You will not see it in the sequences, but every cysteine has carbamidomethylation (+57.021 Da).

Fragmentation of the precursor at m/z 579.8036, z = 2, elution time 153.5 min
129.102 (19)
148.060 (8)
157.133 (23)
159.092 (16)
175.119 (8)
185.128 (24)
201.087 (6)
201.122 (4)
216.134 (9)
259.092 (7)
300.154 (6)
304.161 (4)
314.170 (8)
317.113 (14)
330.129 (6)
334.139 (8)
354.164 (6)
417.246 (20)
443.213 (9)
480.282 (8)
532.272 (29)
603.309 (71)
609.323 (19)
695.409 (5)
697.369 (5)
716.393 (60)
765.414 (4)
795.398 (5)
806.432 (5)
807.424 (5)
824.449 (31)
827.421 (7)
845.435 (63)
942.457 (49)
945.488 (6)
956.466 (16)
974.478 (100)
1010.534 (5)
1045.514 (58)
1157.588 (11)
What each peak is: y1+ +R = 175.12; y2+ +E = 304.16; y3+ +L = 417.25; y4+ +D = 532.27; y5+ +A = 603.31; y6+ +L = 716.39; y7+ +E = 845.44; y8+ +E = 974.48; y9+ +A = 1045.51; b2+ +LA = 185.13; b3+ +E = 314.17; b4+ +E = 443.21; y7-H2O+ = 827.42; y8-H2O+ = 956.47; b6-H2O+ = 609.32; a2+ = 157.13; internal AE = 201.09; internal EE = 259.09; internal LAD = 300.15; internal AEE = 330.13
Candidate peptides: {"LAEELADLER": "99%"}
Mods: none
Chemical formula: C49H83N13O19
Mass error: -0.1 ppm
Matched intensity: 71%
Protein's organism: Schaalia odontolytica
Residues the ladder does not order: none

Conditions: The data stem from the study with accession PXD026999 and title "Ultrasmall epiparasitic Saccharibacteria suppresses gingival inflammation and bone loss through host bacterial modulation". Sampled organism(s): Schaalia odontolytica. Sample conditions: material: cell wall; medium: brain heart infusion (BHI) broth; time: 24 h growth; extract: mutanolysin-released cell wall proteins. Proteolysis was carried out with trypsin. Run on Orbitrap Fusion.